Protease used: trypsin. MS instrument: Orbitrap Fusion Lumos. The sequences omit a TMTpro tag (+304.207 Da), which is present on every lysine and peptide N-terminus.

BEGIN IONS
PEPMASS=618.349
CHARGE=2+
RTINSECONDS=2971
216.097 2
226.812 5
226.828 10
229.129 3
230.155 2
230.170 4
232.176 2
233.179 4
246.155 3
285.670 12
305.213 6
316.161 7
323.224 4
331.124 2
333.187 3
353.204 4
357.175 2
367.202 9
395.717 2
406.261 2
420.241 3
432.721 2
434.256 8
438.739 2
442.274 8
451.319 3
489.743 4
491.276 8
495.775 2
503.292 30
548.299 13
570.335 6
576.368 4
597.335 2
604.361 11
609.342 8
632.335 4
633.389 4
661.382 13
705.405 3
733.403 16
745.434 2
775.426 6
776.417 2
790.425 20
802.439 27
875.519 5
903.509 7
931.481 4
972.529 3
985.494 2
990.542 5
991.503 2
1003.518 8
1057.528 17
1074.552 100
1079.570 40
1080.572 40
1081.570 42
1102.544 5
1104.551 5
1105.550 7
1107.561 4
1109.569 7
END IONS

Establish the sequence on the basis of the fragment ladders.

Precursor m/z 618.349 at 2+ works out to 1234.683 Da neutral mass.

y-ion ladder, read starting at the C-terminus, from H2O plus a proton (19.018):
y2 246.155: +227.137 = tentatively A + R, or L/I + N, or Q + V, order unknown
y3 333.187: +87.032 = S
y5 503.292: +170.105 = tentatively A + V, or G + L/I, order unknown
y6 632.335: +129.043 = E
y8 802.439: +170.104 = tentatively A + V, or G + L/I, order unknown
The whole peptide (MH+) lies 433.25 above the last y ion, matching E with the terminal +304.21

b series, N-terminal end first, starting from the mass of a proton (1.007):
b1 434.256: +433.249 = E with the terminal +304.21
b2 491.276: +57.020 = G
b3 604.361: +113.085 = L/I
b4 733.403: +129.042 = E
b5 790.425: +57.022 = G
b6 903.509: +113.084 = L/I
b7 990.542: +87.033 = S
Taking water and the last b ion from MH+ leaves 227.14 = tentatively A + R, or L/I + N, or Q + V, order unknown

Partial sequence: EGLEGLS{227.137}. I and L are not distinguished.

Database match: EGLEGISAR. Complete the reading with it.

AR weighs 227.138, for the gap of 227.137.
Total: 1234.684 Da calculated, 1234.683 Da from the precursor.

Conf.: 99%
Fragment ions: [(246.155, "y2"), (333.187, "y3"), (503.292, "y5"), (632.335, "y6"), (802.439, "y8"), (434.256, "b1"), (491.276, "b2"), (604.361, "b3"), (733.403, "b4"), (790.425, "b5"), (903.509, "b6"), (990.542, "b7"), (229.129, "y2-NH3"), (316.161, "y3-NH3"), (972.529, "b7-H2O"), (406.261, "a1"), (576.368, "a3"), (705.405, "a4"), (875.519, "a6"), (609.342, "prec-H2O++"), (357.175, "internal GLEG"), (305.213, "cleaved tag")]